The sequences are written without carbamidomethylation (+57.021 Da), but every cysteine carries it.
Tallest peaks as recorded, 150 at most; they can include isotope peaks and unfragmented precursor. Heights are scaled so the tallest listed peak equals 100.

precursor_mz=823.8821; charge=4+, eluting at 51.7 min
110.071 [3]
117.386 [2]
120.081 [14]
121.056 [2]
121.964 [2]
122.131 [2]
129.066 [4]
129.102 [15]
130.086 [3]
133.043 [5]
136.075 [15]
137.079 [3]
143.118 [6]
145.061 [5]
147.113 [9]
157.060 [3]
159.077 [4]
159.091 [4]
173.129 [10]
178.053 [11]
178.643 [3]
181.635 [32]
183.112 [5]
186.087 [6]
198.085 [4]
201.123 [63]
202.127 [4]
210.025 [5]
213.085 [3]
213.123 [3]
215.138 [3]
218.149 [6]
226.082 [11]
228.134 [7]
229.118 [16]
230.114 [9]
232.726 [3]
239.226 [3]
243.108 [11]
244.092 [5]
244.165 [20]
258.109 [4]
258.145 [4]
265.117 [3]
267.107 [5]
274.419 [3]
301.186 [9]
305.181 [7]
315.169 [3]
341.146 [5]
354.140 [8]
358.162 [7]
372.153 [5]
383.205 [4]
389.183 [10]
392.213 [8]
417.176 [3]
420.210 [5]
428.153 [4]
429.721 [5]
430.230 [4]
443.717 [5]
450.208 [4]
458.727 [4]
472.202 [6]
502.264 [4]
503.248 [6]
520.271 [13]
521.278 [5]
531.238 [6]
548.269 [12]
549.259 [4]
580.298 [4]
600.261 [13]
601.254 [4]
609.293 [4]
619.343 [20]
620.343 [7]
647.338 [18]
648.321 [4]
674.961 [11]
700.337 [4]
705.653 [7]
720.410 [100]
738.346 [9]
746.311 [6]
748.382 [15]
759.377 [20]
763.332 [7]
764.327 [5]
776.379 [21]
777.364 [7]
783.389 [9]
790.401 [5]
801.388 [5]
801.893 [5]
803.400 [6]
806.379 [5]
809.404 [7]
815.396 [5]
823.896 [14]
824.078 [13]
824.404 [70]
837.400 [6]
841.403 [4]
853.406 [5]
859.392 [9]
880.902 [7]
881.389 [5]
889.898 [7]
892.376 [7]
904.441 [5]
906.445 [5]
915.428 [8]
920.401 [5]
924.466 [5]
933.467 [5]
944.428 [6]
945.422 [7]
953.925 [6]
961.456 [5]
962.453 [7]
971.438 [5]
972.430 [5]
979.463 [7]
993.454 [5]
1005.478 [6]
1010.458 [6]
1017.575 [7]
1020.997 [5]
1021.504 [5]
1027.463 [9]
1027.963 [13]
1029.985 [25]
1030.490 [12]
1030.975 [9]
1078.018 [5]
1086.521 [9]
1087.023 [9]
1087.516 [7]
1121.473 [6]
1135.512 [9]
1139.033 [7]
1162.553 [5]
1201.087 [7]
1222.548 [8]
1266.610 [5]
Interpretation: DIENQYETQITQIEHEVSSS(+27.99)GQEVQSSAK, probability 0.25; or DIENQYETQITQIEHEVSS(+27.99)SGQEVQSSAK, probability 0.25; or DIENQYETQITQIEHEVSSSGQEVQS(+27.99)SAK, probability 0.10; or DIENQYETQITQIEHEVS(+27.99)SSGQEVQSSAK, probability 0.05
Localization is not certain.
Identified fragments for the leading candidate: y(1) = 147.113; y(2) = 218.149; y(3) = 305.181; y(4) = 392.213; y(5) = 520.271; y(6) = 619.343; y(7) = 748.382; y(9) = 933.467; y(11) = 1135.512; y(12) = 1222.548; y(17)²⁺ = 915.428; y(18)²⁺ = 979.463; y(19)²⁺ = 1029.985; y(20)²⁺ = 1086.521; y(22)²⁺ = 1201.087; b(2) = 229.118; b(3) = 358.162; b(4) = 472.202; b(5) = 600.261; b(6) = 763.332; b(7) = 892.376; b(9) = 1121.473; y(1)-H2O = 129.102; y(1)-NH3 = 130.086; y(5)-H2O = 502.264; y(5)-NH3 = 503.248; y(8)-H2O²⁺ = 429.721; y(9)-NH3²⁺ = 458.727; y(20)-NH3²⁺ = 1078.018; b(17)-NH3²⁺ = 1027.463; a(2) = 201.123; ENQ-H2O internal = 354.140; ENQ internal = 372.153; imm H = 110.071; imm Y = 136.075; imm Y+i = 137.079; a(2)+i = 202.127; y(5)+i = 521.278; y(6)+i = 620.343; b(17)-NH3²⁺+i = 1027.963; y(19)²⁺+i = 1030.490; y(20)²⁺+i = 1087.023; y(20)²⁺+2i = 1087.516

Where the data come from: The material is from Mus musculus. The sample: material: keratinocytes; genotype: Cre-inducible TurboID-MAP3K1 transgenic. Proteins were cut into peptides with trypsin. Instrument = Orbitrap Eclipse; fragmentation = HCD.